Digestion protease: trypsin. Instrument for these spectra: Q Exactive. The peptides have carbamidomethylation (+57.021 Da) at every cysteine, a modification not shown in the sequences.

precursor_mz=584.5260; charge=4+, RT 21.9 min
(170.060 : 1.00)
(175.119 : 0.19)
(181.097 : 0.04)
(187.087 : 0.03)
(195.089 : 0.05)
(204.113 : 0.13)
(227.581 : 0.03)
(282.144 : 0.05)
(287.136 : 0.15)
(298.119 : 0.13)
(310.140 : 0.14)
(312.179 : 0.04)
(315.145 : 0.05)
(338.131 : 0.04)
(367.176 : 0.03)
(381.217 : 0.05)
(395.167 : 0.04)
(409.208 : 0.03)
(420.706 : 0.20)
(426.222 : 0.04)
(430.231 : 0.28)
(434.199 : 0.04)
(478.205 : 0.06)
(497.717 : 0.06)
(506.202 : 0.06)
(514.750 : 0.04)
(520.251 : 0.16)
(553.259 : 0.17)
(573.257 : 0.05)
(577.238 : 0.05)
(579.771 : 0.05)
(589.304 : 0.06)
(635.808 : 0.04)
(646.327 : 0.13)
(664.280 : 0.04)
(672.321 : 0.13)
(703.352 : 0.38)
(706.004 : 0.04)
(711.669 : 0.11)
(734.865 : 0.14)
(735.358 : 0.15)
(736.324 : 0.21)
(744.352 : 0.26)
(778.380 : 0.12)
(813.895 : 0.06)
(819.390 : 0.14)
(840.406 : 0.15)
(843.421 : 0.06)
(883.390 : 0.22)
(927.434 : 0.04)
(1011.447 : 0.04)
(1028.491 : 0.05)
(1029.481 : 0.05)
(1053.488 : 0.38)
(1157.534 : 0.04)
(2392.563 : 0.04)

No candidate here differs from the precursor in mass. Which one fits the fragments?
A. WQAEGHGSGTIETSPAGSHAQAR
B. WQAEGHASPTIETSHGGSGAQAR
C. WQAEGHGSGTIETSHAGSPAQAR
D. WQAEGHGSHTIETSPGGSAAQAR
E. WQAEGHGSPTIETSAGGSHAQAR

WQAEGHASPTIETSHGGSGAQAR, candidate B. Compare the matched b and y ions: 4 for A, 16 for B, 4 for C, 3 for D and 3 for E.

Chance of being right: 99%
Peak assignments: y_1 at 175.119; b_2-NH3 at 298.119; b_2 at 315.145; internal AEGH at 395.167; y_9^2+ at 420.706; b_8^2+ at 434.199; y_11^2+ at 514.750; y_6 at 589.304; y_13^2+ at 635.808; y_7 at 646.327; y_8 at 703.352; y_15^2+ at 734.865; y_16^2+ at 778.380; y_17^2+ at 813.895; y_9 at 840.406; y_10 at 927.434; y_11-NH3 at 1011.447; y_11 at 1028.491; y_12 at 1157.534
Probably co-isolated: SAQFYM[Oxidation]NHR (2+), giving b_3 at 287.136; y_2 at 312.179; y_3 at 426.222; y_4 at 573.257; y_5 at 736.324; y_6 at 883.390